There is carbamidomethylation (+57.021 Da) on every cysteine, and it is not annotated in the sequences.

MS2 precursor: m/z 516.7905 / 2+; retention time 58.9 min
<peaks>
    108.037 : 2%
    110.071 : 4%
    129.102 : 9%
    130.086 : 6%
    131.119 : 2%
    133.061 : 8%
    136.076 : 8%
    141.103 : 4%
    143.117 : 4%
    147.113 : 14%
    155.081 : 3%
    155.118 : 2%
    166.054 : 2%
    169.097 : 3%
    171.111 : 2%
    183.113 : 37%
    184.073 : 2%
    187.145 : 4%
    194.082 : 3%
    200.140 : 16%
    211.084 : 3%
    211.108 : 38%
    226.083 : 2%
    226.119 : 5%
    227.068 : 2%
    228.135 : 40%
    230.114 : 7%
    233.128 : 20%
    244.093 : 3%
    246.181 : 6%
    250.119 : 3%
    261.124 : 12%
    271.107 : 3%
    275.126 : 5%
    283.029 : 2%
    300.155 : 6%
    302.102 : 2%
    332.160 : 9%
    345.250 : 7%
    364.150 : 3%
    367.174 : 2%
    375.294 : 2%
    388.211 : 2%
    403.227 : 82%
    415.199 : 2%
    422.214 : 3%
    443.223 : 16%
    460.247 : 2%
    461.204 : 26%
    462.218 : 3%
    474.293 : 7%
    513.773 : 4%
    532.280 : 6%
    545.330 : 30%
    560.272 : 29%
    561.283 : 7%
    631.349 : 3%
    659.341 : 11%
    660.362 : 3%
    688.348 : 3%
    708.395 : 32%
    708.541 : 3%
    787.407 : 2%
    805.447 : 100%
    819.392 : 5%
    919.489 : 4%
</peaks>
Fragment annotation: {"129.102": "y1-H2O", "130.086": "y1-NH3", "136.076": "immonium Y", "147.113": "y1", "200.140": "a2", "211.108": "b2-NH3", "228.135": "b2", "233.128": "int. PY-CO", "246.181": "y2", "261.124": "int. PY", "300.155": "int. AEV", "332.160": "int. PYA", "345.250": "y3", "364.150": "int. YAE", "403.227": "y7²⁺", "460.247": "y8²⁺", "461.204": "int. PYAE", "474.293": "y4", "545.330": "y5", "560.272": "int. PYAEV", "659.341": "int. PYAEVV", "708.395": "y6", "805.447": "y7", "919.489": "y8"}
Leading candidate: LNPYAEVVK
Posterior probability: 0.99
PTMs: none
Elemental formula: C48H77N11O14
Monoisotopic mass: 1031.5651 Da
Precursor mass error: +1.3 ppm
Share of listed intensity explained: 74%
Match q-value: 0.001
Taxon: Hypsibius exemplaris
Residues whose order the peaks leave open: none

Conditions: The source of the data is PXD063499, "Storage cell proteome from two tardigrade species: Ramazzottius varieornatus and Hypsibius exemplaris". The study's record names Ramazzottius varieornatus and Hypsibius exemplaris. Proteins were subjected to digestion with trypsin. Fragmentation by HCD; spectra measured on Orbitrap Exploris 480.